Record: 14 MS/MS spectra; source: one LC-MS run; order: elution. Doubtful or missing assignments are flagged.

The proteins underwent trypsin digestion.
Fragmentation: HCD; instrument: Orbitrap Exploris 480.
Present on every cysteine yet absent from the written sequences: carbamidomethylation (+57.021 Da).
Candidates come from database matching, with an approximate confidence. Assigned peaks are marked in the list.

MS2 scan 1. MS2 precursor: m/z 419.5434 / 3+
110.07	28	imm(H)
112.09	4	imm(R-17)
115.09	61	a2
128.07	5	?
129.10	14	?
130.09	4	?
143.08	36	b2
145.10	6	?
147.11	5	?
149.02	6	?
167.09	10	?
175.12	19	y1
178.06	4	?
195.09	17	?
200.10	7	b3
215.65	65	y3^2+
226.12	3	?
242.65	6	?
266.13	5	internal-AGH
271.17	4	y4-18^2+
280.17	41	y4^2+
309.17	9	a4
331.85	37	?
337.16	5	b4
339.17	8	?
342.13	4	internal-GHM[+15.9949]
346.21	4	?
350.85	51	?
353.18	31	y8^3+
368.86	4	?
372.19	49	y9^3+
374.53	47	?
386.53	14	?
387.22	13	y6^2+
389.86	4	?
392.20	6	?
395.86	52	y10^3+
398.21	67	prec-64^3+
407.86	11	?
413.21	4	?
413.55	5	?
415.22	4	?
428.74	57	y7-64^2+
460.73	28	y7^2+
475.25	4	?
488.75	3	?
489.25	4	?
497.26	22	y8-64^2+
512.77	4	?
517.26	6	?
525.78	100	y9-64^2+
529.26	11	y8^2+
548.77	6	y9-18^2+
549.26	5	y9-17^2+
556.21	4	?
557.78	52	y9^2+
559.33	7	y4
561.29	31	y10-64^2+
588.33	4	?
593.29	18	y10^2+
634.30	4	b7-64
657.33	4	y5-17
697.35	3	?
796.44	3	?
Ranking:
1. AAGHM[+15.9949]VDEVRR | very high
Mods: oxidation on M5 | Formula: C50H85N19O17S | Share of listed intensity explained: 73% | Bond coverage: 8 of 10

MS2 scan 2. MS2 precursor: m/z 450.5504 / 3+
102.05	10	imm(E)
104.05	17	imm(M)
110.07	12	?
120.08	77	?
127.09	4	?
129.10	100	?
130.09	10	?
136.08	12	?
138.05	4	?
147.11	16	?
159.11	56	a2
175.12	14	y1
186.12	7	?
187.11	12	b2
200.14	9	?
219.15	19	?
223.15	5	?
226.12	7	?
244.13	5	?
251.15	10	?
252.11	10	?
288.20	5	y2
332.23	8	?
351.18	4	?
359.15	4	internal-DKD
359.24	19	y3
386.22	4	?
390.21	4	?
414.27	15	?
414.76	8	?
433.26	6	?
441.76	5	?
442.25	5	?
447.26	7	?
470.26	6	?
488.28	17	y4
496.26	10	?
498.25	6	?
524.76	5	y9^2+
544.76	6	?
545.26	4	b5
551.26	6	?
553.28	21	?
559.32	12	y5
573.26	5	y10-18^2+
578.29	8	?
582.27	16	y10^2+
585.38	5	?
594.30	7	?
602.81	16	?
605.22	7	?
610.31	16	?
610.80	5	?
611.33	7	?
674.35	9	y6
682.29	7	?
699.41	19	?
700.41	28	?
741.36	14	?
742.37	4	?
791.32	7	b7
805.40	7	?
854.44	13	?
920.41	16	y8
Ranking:
1. SVDKDMDAEAIR | very high
Mods: none | Formula: C54H92N16O22S | Share of listed intensity explained: 28% | Bond coverage: 10 of 11 | Taxon: Bacteroides intestinalis
Likely interfering peptide: FVNHLMYDGKK (3+, m/z 451.23): 147.11 is y1, 332.23 is y3, 447.26 is y4, 498.25 is b4, 611.33 is b5, 741.36 is y6, 742.37 is b6, 854.44 is y7

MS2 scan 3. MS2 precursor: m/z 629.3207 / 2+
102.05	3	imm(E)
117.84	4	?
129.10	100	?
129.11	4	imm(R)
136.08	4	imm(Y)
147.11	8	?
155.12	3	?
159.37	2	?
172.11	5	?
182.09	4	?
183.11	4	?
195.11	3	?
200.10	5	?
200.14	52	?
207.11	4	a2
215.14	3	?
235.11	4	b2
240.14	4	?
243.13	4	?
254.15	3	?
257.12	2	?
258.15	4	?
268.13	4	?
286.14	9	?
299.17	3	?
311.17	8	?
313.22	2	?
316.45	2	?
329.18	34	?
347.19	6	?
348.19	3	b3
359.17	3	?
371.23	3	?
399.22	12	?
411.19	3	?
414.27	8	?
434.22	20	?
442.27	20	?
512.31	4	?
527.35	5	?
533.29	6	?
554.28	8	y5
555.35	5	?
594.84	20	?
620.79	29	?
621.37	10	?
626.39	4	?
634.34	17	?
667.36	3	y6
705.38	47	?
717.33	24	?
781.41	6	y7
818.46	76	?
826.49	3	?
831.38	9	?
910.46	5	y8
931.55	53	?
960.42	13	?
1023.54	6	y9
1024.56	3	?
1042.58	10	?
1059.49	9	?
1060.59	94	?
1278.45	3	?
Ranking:
1. AYLENIGQGHR | high
Mods: none | Formula: C54H84N18O17 | Share of listed intensity explained: 6% | Bond coverage: 5 of 10 | Taxon: Bacteroides intestinalis
Likely interfering peptide: QAVENPADGAMR (2+, m/z 629.80): 200.10 is b2, 299.17 is b3, 717.33 is y7, 831.38 is y8, 960.42 is y9, 1059.49 is y10

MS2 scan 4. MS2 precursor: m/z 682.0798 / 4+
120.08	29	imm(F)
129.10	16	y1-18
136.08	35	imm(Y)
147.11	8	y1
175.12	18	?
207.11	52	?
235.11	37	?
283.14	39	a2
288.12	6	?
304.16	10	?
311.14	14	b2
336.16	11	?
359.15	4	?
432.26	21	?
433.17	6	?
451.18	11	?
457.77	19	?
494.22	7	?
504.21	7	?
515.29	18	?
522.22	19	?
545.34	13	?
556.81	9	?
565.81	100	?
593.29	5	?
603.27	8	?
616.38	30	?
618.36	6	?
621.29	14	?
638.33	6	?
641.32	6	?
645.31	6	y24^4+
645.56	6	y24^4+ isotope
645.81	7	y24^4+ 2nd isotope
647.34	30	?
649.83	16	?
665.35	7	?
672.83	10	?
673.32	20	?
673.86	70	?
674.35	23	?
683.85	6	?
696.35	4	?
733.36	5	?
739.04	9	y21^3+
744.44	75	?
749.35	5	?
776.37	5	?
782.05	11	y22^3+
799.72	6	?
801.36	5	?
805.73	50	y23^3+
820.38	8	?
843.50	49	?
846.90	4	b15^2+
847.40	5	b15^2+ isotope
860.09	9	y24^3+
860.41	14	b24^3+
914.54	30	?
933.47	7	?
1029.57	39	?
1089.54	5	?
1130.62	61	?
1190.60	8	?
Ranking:
1. FYAEEEGKPRGLAEDATDEEKAAAK | high
Mods: none | Formula: C117H181N31O44 | Share of listed intensity explained: 22% | Bond coverage: 6 of 24
Likely interfering peptide: AYTDAVQAIKER (2+, m/z 682.86): 175.12 is y1, 235.11 is b2, 304.16 is y2, 336.16 is b3, 432.26 is y3, 451.18 is b4, 522.22 is b5, 545.34 is y4, 616.38 is y5, 621.29 is b6, 744.44 is y6, 749.35 is b7, 843.50 is y7, 914.54 is y8, 933.47 is b9, 1029.57 is y9, 1130.62 is y10, 1190.60 is b11

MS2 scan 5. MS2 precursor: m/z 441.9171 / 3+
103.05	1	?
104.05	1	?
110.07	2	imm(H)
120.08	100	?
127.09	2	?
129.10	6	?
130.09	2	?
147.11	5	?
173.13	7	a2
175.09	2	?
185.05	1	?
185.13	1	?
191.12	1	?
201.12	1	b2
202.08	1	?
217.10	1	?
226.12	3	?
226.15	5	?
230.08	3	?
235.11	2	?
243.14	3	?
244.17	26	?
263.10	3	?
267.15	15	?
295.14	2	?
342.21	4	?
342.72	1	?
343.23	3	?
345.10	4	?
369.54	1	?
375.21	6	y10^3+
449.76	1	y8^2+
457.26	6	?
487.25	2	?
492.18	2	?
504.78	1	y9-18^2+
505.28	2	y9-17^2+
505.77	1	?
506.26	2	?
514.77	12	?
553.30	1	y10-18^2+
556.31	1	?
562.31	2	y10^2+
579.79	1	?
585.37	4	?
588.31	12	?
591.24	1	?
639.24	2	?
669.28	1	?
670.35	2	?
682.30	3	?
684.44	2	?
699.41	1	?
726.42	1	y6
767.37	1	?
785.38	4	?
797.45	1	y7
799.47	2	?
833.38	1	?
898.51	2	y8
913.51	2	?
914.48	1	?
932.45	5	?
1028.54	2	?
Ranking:
1. SLPQTATSHLLR | moderate
2. LNRYYGTLVPK | very low
More than one peptide fits the precursor and some of the fragments.
Likely interfering peptide: FFDNDVNKVPK (3+, m/z 441.56): 147.11 is y1, 244.17 is y2, 295.14 is b2, 343.23 is y3, 585.37 is y5, 639.24 is b5, 799.47 is y7, 913.51 is y8, 1028.54 is y9

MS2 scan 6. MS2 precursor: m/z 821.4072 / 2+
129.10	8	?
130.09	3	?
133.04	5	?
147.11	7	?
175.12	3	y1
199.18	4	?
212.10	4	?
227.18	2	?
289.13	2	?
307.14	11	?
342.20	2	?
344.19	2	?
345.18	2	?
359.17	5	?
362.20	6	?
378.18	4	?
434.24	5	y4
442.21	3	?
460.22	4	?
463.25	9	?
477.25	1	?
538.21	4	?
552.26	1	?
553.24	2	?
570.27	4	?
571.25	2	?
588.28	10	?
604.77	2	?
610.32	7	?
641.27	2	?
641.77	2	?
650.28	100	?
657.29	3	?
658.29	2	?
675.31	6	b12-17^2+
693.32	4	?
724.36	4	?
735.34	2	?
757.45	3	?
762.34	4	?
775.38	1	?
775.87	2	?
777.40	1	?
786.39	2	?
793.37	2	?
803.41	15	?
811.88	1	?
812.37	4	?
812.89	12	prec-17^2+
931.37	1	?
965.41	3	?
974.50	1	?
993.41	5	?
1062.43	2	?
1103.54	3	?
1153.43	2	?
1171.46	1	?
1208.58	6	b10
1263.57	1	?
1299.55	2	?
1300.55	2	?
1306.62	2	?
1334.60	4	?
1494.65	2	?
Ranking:
1. RAEIANFQYDASTR | low
Likely interfering peptide: ILDPRDTYECACK (2+, m/z 820.87): 147.11 is y1, 227.18 is b2, 307.14 is y2, 342.20 is b3, 378.18 is y3, 538.21 is y4, 1103.54 is b9, 1263.57 is b10, 1299.55 is y10, 1334.60 is b11

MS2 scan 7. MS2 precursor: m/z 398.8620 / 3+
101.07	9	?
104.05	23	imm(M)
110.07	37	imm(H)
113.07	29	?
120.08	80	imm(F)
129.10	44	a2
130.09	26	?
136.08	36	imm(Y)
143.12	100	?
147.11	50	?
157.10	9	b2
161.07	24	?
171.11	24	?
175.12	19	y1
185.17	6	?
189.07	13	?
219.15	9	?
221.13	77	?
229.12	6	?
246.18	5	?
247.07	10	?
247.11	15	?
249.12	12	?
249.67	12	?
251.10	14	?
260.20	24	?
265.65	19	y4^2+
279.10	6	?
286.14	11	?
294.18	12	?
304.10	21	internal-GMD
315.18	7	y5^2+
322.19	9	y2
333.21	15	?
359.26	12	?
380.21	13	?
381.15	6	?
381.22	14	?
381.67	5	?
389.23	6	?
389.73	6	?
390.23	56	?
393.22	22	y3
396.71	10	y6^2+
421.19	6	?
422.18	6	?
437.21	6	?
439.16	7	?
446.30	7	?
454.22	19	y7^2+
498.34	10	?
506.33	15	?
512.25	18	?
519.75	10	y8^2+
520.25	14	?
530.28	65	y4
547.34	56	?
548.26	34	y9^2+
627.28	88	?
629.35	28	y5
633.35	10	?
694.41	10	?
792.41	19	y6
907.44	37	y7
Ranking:
1. VGMDYVHAFR | very high
Mods: none | Formula: C54H79N15O14S | Share of listed intensity explained: 38% | Bond coverage: 9 of 9

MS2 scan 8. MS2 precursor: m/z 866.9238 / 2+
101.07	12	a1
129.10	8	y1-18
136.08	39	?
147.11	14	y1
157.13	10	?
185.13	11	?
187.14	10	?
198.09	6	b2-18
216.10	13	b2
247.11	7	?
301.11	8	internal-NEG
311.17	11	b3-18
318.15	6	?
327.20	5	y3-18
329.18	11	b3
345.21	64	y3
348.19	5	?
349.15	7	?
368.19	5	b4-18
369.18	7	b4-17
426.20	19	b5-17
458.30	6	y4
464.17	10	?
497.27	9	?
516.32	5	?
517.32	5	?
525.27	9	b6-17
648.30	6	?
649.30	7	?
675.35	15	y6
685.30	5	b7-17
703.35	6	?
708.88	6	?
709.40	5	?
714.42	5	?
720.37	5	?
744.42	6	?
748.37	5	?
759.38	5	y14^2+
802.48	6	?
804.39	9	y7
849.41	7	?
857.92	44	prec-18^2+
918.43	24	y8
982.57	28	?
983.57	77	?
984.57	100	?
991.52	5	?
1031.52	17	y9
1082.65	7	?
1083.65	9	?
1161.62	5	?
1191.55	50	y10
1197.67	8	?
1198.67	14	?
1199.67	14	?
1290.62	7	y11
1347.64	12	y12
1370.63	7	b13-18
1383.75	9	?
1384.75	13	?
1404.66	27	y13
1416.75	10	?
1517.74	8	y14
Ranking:
1. QSLGGVCLNEGCIPTK | very high
Mods: only the fixed ones | Formula: C71H121N21O25S2 | Share of listed intensity explained: 47% | Bond coverage: 12 of 15

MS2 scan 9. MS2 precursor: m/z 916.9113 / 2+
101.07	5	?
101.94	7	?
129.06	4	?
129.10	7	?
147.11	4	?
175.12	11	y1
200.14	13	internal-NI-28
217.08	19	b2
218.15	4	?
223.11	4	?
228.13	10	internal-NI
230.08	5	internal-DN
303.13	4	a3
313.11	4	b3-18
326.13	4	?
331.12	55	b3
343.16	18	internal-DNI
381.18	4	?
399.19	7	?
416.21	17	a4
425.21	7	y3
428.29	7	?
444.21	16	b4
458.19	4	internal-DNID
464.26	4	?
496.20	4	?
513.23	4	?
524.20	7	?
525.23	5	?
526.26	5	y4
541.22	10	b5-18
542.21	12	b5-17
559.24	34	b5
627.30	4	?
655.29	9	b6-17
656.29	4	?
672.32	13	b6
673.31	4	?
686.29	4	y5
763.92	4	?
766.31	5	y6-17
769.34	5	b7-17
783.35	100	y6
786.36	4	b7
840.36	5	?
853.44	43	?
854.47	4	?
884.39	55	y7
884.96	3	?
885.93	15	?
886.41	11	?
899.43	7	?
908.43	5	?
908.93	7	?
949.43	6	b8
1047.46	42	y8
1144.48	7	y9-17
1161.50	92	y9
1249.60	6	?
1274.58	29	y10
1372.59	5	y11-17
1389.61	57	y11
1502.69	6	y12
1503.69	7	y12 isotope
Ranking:
1. TDNIDINYTPCTSYR | very high
Mods: only the fixed ones | Formula: C77H117N21O29S | Share of listed intensity explained: 77% | Bond coverage: 12 of 14 | Taxon: Bacteroides intestinalis

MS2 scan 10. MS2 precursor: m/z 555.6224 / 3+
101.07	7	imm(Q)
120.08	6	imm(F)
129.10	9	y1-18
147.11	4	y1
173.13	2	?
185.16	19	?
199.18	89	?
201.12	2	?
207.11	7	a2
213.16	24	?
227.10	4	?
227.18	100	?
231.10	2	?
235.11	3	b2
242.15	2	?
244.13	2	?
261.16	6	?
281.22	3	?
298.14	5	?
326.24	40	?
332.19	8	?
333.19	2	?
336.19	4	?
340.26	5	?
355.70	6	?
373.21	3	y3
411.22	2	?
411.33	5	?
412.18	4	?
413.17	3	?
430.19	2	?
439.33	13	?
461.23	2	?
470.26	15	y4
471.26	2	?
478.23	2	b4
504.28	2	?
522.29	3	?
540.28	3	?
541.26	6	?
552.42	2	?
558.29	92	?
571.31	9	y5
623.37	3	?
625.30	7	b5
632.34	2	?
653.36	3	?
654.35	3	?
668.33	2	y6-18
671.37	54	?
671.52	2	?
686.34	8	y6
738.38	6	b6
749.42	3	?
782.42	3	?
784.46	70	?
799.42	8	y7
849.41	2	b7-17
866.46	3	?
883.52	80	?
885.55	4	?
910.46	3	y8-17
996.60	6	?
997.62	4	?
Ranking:
1. SFKDFLQLDTPPEK | high
Mods: none | Formula: C77H117N17O24 | Share of listed intensity explained: 12% | Bond coverage: 10 of 13 | Taxon: Bacteroides intestinalis
Likely interfering peptide: LLVILPEANK (2+, m/z 555.35): 227.18 is b2, 261.16 is y2, 326.24 is b3, 332.19 is y3, 439.33 is b4, 461.23 is y4, 552.42 is b5, 558.29 is y5, 671.37 is y6, 784.46 is y7, 883.52 is y8, 996.60 is y9

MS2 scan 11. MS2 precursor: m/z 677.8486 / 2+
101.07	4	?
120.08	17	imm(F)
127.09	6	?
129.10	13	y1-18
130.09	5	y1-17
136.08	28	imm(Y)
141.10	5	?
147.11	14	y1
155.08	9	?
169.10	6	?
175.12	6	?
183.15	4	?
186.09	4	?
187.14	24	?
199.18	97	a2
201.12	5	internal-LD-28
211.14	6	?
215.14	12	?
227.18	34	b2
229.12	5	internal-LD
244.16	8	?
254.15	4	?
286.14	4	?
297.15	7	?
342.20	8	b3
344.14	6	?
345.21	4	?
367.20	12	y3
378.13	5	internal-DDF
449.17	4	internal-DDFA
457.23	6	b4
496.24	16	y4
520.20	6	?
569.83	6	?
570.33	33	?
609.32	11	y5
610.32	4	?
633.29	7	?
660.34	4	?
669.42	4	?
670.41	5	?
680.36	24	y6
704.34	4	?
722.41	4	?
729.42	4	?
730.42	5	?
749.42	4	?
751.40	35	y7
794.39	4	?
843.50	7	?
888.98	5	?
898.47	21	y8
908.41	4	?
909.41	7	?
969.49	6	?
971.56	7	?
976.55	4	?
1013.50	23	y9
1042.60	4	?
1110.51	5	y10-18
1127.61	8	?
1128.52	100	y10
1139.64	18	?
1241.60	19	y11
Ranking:
1. LLDDFAAIEGYK | very high
Mods: none | Formula: C63H95N13O20 | Share of listed intensity explained: 64% | Bond coverage: 10 of 11 | Taxon: Bacteroides intestinalis

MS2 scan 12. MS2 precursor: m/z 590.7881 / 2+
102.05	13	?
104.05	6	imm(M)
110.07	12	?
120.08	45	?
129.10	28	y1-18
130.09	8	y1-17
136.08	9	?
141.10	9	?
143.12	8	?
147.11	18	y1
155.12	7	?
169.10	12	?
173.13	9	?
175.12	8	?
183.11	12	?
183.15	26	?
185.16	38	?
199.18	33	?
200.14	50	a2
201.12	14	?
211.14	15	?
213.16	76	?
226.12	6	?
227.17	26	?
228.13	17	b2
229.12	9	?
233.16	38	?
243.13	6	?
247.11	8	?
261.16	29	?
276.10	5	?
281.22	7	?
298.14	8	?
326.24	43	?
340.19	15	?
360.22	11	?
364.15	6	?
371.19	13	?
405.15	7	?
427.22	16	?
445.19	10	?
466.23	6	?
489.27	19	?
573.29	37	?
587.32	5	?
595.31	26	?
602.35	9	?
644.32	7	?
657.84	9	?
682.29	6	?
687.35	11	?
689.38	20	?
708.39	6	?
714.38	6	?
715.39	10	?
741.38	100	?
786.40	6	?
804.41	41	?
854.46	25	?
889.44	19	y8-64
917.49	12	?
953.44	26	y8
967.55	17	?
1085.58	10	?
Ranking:
1. NLGDIM[+15.9949]NLM[+15.9949]K | low
Likely interfering peptide: IFPIESPAIDSIEVNK (3+, m/z 591.32): 261.16 is y2, 360.22 is y3, 489.27 is y4, 602.35 is y5, 689.38 is y6, 804.41 is y7, 917.49 is y8, 1085.58 is y10

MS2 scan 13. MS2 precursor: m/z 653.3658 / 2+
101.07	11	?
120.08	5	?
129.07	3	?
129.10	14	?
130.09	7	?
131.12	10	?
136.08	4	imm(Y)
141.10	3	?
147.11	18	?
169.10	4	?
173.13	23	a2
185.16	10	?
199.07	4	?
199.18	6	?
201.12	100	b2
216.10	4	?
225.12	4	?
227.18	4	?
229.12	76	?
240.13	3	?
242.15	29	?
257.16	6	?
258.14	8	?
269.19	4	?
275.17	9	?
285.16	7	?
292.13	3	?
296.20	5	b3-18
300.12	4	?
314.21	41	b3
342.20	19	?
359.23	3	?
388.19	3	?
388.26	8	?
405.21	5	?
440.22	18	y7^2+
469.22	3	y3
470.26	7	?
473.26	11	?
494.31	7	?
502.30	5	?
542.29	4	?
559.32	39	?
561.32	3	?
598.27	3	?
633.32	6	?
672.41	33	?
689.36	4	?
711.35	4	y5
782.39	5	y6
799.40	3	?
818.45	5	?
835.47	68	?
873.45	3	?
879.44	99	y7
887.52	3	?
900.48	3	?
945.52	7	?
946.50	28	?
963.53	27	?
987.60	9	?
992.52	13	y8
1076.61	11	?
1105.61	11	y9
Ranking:
1. SILLPALEYMR | very high
Mods: none | Formula: C60H100N14O16S | Share of listed intensity explained: 36% | Bond coverage: 6 of 10
Likely interfering peptide: DLLQYLGNLQK (2+, m/z 652.87): 147.11 is y1, 229.12 is b2, 275.17 is y2, 342.20 is b3, 388.26 is y3, 470.26 is b4, 502.30 is y4, 559.32 is y5, 835.47 is y7, 963.53 is y8, 1076.61 is y9

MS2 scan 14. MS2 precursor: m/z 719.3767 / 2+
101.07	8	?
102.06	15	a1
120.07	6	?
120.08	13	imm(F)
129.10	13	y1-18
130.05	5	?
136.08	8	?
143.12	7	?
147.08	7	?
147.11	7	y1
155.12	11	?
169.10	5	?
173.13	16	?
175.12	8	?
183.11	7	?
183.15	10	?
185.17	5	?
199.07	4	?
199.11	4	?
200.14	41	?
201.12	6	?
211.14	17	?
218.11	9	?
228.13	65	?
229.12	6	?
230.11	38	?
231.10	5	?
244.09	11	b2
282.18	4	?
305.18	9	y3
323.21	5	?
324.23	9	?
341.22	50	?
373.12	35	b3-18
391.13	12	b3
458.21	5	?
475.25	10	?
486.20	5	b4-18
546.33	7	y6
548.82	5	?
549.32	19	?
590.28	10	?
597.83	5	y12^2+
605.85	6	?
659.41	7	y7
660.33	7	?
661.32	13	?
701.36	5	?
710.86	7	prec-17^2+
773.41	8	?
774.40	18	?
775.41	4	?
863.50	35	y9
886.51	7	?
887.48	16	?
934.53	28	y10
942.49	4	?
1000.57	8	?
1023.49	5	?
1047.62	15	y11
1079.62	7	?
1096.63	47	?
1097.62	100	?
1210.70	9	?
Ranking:
1. ENM[+15.9949]LAGFIAGITGK | very high
Mods: oxidation on M3 | Formula: C63H104N16O20S | Share of listed intensity explained: 25% | Bond coverage: 8 of 13